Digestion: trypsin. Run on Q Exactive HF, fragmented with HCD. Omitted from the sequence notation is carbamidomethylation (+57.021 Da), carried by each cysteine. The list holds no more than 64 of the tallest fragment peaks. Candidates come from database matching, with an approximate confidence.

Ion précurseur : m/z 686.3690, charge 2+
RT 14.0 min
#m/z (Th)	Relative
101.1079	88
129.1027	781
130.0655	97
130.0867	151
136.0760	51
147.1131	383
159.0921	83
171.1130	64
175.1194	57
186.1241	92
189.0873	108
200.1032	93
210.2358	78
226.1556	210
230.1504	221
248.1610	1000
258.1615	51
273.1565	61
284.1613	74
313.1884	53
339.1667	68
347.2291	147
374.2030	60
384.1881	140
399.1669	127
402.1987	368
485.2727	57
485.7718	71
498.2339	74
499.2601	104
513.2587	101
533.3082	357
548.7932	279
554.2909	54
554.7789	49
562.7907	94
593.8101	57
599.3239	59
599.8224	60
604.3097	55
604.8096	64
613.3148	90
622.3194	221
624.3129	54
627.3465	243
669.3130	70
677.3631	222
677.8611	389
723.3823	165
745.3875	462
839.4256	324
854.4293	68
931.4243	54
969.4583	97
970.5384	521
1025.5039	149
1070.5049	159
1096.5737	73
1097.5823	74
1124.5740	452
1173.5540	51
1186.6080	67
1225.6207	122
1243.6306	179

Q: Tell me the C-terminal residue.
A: Lysine, K.

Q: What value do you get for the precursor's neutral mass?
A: Neutral mass = 2 × (m/z − 1.00728) = 1370.723 Da.

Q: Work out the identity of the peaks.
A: 147.1131 y1 +K, 248.1610 y2 +T, 347.2291 y3 +V, 533.3082 y4 +W, 745.3875 y6 +PD, 970.5384 y8 +PK, 485.7718 y8^2+, 1186.6080 y10 +SE, 593.8101 y10^2+, 1243.6306 y11 +G, 622.3194 y11^2+, 186.1241 b2 +KG, 273.1565 b3 +S, 402.1987 b4 +E, 627.3465 b6 +PK, 839.4256 b8 +PD, 1025.5039 b9 +W, 513.2587 b9^2+, 1124.5740 b10 +V, 562.7907 b10^2+, 1225.6207 b11 +T, 613.3148 b11^2+, 129.1027 y1-H2O, 130.0867 y1-NH3, 230.1504 y2-H2O, 384.1881 b4-H2O, 604.3097 b11-H2O^2+, 101.1079 a1, 374.2030 a4, 1096.5737 a10, 677.3631 precursor-H2O^2+, 677.8611 precursor-NH3^2+, 226.1556 int. PK, 399.1669 int. PDW, 498.2339 int. PDWV, 624.3129 int. PKPDW, 723.3823 int. PKPDWV, 159.0921 imm. W, 604.8096 b11-H2O^2+ isotope, 1097.5823 a10 isotope

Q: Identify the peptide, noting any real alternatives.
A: KGSEPKPDWVTK
ID confidence: 0.99

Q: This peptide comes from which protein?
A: RNA-binding protein 25-like isoform X1 (LOC116309075, A0A6P8J6Q8, Actinia tenebrosa), residues 342 to 353.

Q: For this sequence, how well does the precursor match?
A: +2.9 ppm, based on a calculated m/z of 686.3670.